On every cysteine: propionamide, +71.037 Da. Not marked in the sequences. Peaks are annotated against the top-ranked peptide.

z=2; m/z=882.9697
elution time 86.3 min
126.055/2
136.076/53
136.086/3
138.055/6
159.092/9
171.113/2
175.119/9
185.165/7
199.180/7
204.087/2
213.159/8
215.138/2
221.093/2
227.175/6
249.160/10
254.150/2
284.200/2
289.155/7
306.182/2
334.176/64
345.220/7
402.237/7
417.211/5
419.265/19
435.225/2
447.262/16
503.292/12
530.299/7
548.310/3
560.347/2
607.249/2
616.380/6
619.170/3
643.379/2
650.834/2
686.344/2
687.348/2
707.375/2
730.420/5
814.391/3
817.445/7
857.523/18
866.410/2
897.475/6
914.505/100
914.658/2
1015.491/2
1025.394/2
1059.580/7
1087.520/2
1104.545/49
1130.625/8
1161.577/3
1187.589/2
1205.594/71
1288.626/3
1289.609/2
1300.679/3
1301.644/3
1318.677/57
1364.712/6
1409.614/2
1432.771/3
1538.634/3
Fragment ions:
1205.594  y11
334.176  b3
1318.677  y12
136.076  immonium Y
1104.545  y10
419.265  a4
447.262  b4
503.292  y5
175.119  y1
199.180  internal-IL-28
817.445  y8
227.175  internal-IL
616.380  y6
730.420  y7
1301.644  b12-18
560.347  b5
1087.520  y10-17
707.375  y13-18(2+)
215.138  internal-LT
171.113  b2
643.379  b6-18
306.182  a3
1187.589  y11-18
221.093  internal-GY
650.834  y12-18(2+)
Interpretation: LGYILTCP(+15.99)SNLGTGLR (fair, 75%)
Precursor neutral mass: 1763.925 Da

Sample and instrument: The biological material was derived from Homo sapiens. Pathological Tau was isolated from post-mortem brain tissue of people with different tauopathies to find disease-specific molecular features. This subset compares progressive supranuclear palsy, corticobasal degeneration and Pick's disease in one brain region (Brodmann area 39). The protease here was trypsin. Fragmentation by HCD; spectra measured on Q Exactive HF.